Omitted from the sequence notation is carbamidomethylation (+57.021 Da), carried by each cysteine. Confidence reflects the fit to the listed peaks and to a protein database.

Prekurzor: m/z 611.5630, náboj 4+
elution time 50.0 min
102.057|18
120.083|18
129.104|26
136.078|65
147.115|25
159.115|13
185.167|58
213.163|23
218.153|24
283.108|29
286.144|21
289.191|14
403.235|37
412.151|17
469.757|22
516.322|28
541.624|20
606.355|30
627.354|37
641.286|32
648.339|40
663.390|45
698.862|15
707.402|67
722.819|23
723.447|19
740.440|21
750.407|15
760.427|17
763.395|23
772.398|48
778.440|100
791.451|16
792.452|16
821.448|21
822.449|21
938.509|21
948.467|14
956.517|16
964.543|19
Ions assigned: 120.083 = Imm-F, 129.104 = y1-H2O, 136.078 = Imm-Y, 147.115 = y1, 218.153 = y2, 286.144 = int(ADV), 641.286 = y11++, 722.819 = y12++, 723.447 = b7
Sequences that fit:
#1 LKADVPVLYYGFSDDHNYQAK (confidence 90%)
Chemical formula: C113H163N27O34
Monoisotopic mass: 2442.1856 Da
Error: +15.3 ppm
Explained intensity: 22%
Observed mass: 2442.223 Da
Order not fixed by the main ion series: L1-V7, L8-Y9, G11-Q19
Looks chimeric with: ANKAELIESVATSTGLTK/3 at m/z 611.68, with 606.355 = y6, 627.354 = b6, 707.402 = y7, 740.440 = b7, 778.440 = y8, 956.517 = b9, 964.543 = y10

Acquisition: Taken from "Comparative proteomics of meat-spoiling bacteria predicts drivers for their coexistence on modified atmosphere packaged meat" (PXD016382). Recorded for this sample: material: bacterial cells; medium: meat simulation medium; time: exponential growth phase. Protein digestion was performed with trypsin. These are HCD spectra acquired on Q Exactive HF-X.